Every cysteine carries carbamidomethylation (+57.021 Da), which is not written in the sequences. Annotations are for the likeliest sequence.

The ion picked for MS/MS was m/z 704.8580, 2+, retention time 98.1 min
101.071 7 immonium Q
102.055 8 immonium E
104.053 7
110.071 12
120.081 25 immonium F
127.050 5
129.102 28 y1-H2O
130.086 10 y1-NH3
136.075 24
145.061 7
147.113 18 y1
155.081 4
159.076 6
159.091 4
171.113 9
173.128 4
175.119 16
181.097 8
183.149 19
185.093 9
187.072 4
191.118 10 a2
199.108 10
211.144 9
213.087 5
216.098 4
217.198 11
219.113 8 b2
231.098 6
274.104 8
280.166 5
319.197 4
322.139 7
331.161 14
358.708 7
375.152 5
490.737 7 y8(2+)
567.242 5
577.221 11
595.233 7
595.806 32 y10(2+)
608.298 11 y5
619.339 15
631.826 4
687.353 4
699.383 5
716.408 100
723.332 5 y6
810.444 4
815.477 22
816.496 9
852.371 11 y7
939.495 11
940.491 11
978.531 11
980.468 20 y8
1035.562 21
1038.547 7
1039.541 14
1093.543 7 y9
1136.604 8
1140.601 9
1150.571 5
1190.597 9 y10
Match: FAPIKEDFGQEK, high
Molecular formula: C65H97N15O20
Calculated mass: 1407.7034 Da
Mass error: -1.4 ppm
Protein match: Microtubule-associated protein 1B (MAP1B, P46821)
Position in protein: 1465-1476
Protein's organism: Homo sapiens

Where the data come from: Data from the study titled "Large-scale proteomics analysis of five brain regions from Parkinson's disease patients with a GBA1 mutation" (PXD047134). The sample was taken from Homo sapiens. Experimental condition: material: brain tissue; clinical group: idiopathic Parkinson's disease. enzyme=trypsin. Instrument used: Q Exactive HF. Fragmentation used: HCD.